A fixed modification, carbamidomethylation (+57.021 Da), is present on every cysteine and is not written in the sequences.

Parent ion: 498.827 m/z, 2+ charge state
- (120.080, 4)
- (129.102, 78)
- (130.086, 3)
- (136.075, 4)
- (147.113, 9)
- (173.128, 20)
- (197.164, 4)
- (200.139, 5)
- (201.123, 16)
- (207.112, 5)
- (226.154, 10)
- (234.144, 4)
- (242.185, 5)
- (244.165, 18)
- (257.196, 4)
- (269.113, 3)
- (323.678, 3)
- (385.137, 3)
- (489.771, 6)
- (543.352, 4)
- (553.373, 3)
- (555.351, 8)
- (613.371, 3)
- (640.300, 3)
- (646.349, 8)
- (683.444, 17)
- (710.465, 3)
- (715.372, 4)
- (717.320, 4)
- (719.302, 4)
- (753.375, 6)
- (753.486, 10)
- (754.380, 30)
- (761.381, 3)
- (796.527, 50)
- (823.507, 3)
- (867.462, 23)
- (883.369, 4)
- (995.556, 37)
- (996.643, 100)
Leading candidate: SILKTPLPK (very strong, 99%)
Molecular formula: C47H85N11O12
Theoretical neutral mass: 995.6379 Da
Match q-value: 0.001
Source protein: U2 snRNP-associated SURP motif-containing protein (U2SURP, O15042)
Protein positions: 582-590
Measured neutral mass: 995.639 Da
Matched peaks:
129.102,y1-H2O
130.086,y1-NH3
147.113,y1
173.128,a2
201.123,b2
226.154,y2-H2O
244.165,y2
543.352,b5
555.351,y5
683.444,y6
753.486,b7
796.527,y7
996.643,parent

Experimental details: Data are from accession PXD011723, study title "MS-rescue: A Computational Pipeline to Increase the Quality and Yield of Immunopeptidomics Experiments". Species sampled: Homo sapiens. Digestion protocol: none (no protease). Mass spectrometer: Orbitrap Fusion Lumos.